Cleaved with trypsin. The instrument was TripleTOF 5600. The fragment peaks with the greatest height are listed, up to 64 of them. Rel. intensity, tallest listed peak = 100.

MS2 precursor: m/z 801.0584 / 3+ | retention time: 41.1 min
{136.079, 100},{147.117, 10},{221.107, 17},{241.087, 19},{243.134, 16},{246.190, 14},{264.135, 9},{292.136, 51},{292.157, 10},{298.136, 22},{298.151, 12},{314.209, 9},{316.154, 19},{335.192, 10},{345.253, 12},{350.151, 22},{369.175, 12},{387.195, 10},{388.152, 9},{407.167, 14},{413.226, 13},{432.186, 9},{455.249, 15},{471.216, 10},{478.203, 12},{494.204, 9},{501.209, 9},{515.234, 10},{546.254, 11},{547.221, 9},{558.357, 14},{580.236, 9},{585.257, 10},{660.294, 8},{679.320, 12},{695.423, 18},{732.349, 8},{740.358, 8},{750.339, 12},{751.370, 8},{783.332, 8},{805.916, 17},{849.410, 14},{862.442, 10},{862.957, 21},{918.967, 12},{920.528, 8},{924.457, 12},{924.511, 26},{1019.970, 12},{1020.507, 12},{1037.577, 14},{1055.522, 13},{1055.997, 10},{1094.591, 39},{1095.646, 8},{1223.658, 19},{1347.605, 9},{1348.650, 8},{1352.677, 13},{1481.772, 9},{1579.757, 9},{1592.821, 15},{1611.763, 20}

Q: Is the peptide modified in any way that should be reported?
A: No modification to report.

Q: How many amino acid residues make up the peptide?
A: The peptide is 22 residues long.

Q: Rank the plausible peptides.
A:
* AGYADSLIEEEEGLNDHNVVVK (prob. 0.99)

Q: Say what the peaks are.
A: y1 at 147.117, y2 at 246.190, y3 at 345.253, y5 at 558.357, y6 at 695.423, y8 at 924.511, y9 at 1037.577, y10 at 1094.591, y11 at 1223.658, y12 at 1352.677, y13 at 1481.772, y14++ at 805.916, y15++ at 862.442, y16++ at 918.967, y18++ at 1019.970, y19++ at 1055.522, b3 at 292.136, b5 at 478.203, y9-NH3 at 1020.507, y13-H2O++ at 732.349, y14-H2O at 1592.821, b6-H2O at 547.221, b7-H2O at 660.294, a3 at 264.135, int(SLI) at 314.209, int(DSL) at 316.154, int(ADSL) at 387.195, int(GYAD) at 407.167, Y immonium at 136.079

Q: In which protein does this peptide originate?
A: H(+)-exporting diphosphatase (Zm00014a_029196, A0A3L6DFN1, Zea mays), residues 48 to 69; number of other genes with the same peptide: 3.